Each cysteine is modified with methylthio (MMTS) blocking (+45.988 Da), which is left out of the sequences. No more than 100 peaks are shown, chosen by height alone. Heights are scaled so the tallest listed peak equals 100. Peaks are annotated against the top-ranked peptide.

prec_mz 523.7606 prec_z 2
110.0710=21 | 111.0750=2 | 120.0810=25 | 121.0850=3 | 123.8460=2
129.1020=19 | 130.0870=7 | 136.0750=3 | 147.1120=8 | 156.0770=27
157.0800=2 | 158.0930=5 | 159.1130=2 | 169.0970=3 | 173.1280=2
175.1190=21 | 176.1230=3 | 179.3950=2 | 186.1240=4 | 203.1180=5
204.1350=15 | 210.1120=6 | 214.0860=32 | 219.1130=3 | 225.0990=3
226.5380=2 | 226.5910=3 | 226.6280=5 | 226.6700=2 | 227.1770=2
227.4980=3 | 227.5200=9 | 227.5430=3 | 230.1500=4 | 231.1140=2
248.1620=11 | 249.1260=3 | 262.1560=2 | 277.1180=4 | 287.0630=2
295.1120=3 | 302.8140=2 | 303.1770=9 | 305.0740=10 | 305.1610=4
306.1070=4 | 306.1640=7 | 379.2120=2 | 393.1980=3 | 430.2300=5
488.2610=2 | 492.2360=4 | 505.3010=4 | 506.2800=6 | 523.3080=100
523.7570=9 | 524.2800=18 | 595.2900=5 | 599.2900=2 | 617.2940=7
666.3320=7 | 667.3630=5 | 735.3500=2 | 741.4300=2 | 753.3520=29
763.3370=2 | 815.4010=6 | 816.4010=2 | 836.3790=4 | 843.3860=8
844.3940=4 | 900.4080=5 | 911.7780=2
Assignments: 147.1120 is y1 +K | 204.1350 is y2 +G | 430.2300 is y4 +PE | 306.1070 is b2 +CR | 617.2940 is b5 +PLT | 843.3860 is b7 +PE | 900.4080 is b8 +G | 129.1020 is y1-H2O | 130.0870 is y1-NH3 | 186.1240 is y2-H2O | 523.7570 is precursor 2+ | 844.3940 is b7 iso1
Hits:
* CRPLTPEGK | probable, 90%
Molecular formula: C43H75N13O13S2; Calculated monoisotopic mass: 1045.5049 Da; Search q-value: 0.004; Protein match: NPC intracellular cholesterol transporter 1 (NPC1, O15118); Species: Homo sapiens; Observed mass: 1045.507 Da

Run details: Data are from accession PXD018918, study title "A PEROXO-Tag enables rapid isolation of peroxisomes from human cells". The biological source of the sample is Homo sapiens. Sample conditions: strain: HEK293T; material: whole-cell lysate; extract: none (whole-cell digest); pool: Control-PEROXO and HA-PEROXO cells combined, high pH fractionated. Proteins were digested with trypsin. The mass spectrometer used for acquisition was Q Exactive HF-X.